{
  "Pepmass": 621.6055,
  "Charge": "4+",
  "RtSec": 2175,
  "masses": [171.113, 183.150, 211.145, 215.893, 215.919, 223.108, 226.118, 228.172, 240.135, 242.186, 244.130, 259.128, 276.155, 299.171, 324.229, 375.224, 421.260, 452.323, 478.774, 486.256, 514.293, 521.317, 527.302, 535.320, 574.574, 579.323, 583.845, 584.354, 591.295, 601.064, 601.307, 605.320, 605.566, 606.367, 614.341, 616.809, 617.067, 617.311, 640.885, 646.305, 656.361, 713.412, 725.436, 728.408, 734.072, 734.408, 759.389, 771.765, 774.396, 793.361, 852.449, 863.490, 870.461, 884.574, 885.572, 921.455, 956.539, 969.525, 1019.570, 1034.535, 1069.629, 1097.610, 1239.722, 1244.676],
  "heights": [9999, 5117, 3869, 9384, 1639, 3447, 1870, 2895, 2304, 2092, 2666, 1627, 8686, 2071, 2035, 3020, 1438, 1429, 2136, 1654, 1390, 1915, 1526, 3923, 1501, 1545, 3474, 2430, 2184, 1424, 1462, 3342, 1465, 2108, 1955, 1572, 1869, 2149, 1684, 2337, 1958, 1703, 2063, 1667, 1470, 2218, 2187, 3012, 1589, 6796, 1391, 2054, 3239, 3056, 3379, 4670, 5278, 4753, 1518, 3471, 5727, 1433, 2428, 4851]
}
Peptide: AVIDKEKKDVIPILKSDSEVKE (99%)
Modified residues: none
Formula: C110H191N27O37
Precursor error: +1.4 ppm
Intensity explained: 36%
Backbone bonds with an ion: 11 of 21
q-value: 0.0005
Source protein: Uncharacterized protein (HERILL_LOCUS137, A0A7R8YL45)
Location: 17-38
Taxon: Hermetia illucens
Peak labels: b2 = 171.113; y2-NH3 = 259.128; y2 = 276.155; int IPI = 324.229; y3 = 375.224; int PILK = 452.323; y4-H2O = 486.256; b9++ = 514.293; y5 = 591.295; b6 = 656.361; b13++ = 725.436; y19+++ = 734.072; y19+++ 13C = 734.408; y20+++ = 771.765; y7 = 793.361; y8 = 921.455; y9 = 1034.535; b11 = 1239.722; y11 = 1244.676

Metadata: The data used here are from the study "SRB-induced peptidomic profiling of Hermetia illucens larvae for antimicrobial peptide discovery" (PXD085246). organism=Hermetia illucens. Whole larvae collected 24 h after injection were ground in liquid nitrogen and lysed in 8 M urea with protease inhibitor, sonicated and centrifuged; peptides were collected by ultrafiltration and analysed by EASY-nLC 1200 nanoLC-MS/MS on a Q Exactive HF-X. Sample details: material: whole larvae; time: fifth-instar larvae, 24 h after challenge; treatment: untreated control; extract: 8 M urea lysate, ultrafiltration filtrate (peptides). Sample preparation did not include digestion with a protease. The instrument was Q Exactive HF-X, and the fragmentation method was HCD.